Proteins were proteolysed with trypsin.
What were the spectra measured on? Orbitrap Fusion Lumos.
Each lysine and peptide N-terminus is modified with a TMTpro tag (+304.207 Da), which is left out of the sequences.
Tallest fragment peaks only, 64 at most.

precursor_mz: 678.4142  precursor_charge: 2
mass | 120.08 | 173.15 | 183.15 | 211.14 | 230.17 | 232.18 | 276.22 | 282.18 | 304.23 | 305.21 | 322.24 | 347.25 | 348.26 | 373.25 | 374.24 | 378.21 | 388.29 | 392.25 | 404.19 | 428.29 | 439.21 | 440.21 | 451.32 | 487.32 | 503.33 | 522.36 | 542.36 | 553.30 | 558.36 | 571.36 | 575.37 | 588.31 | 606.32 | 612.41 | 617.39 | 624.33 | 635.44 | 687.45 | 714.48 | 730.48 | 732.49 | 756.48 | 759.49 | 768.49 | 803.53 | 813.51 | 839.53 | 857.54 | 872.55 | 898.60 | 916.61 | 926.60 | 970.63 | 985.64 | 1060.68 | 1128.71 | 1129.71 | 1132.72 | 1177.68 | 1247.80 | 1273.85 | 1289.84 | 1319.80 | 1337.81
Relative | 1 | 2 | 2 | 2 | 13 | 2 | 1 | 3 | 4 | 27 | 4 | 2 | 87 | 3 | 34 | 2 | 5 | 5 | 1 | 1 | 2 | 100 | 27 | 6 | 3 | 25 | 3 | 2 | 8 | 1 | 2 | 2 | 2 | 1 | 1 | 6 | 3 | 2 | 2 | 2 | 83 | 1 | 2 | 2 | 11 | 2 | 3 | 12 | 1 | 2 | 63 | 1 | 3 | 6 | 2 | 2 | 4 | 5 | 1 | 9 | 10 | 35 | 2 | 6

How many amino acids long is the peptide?
The peptide is 7 residues long.

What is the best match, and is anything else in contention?
M[+15.9949]TAPAIK
Conf.: probable

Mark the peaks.
- y1, 451.32
- y3, 635.44
- y4, 732.49
- y5, 803.53
- b2, 553.30
- b3, 624.33
- y4-H2O, 714.48
- b3-H2O, 606.32
- whole tag, 305.21